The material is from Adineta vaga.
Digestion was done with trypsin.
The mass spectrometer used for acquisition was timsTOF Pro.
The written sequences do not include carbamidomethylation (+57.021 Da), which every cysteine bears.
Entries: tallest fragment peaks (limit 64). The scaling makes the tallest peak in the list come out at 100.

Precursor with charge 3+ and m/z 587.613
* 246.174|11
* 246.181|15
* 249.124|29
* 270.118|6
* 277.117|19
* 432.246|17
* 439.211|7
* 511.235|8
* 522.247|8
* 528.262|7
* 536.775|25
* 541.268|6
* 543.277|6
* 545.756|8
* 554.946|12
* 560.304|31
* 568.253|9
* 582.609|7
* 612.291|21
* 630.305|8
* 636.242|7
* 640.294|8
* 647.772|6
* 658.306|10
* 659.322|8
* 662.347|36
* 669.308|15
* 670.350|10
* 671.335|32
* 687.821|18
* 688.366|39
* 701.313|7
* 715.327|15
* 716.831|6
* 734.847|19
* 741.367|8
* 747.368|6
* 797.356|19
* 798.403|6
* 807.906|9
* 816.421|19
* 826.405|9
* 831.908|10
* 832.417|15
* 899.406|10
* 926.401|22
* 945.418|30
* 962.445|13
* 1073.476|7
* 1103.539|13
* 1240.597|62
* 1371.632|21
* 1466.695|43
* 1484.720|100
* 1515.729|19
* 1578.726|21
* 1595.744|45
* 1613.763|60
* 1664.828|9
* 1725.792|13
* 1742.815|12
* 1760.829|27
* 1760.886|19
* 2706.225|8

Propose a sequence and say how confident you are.
FELMHGTEQQQADVK
Probability correct: 99%
Alternatives: none

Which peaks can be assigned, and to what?
y2 (246.181), a2 (249.124), b2 (277.117), y4 (432.246), int. LMHG (439.211), int. ELMH (511.235), y5-NH3 (543.277), y5 (560.304), y11-NH3^2+ (612.291), a5 (630.305), b5-H2O (640.294), b5 (658.306), y6-H2O (670.350), y6-NH3 (671.335), y6 (688.366), b6 (715.327), y7-H2O (798.403), y7 (816.421), b8 (945.418), b9 (1073.476), y10 (1103.539), y11 (1240.597), y12 (1371.632), y13-H2O (1466.695), y13 (1484.720), y14-H2O (1595.744), y14 (1613.763), p (1760.829)

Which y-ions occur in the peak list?
y2, y4, y5, y6, y7, y10, y11, y12, y13 and y14.

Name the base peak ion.
m/z 1484.720, ion y13, the last 13 residues (LMHGTEQQQADVK), charge 1+.

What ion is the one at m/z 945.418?
The signal at m/z 945.418 is annotated b8: the first 8 residues (FELMHGTE), charge 1+.

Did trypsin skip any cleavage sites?
Count: 0.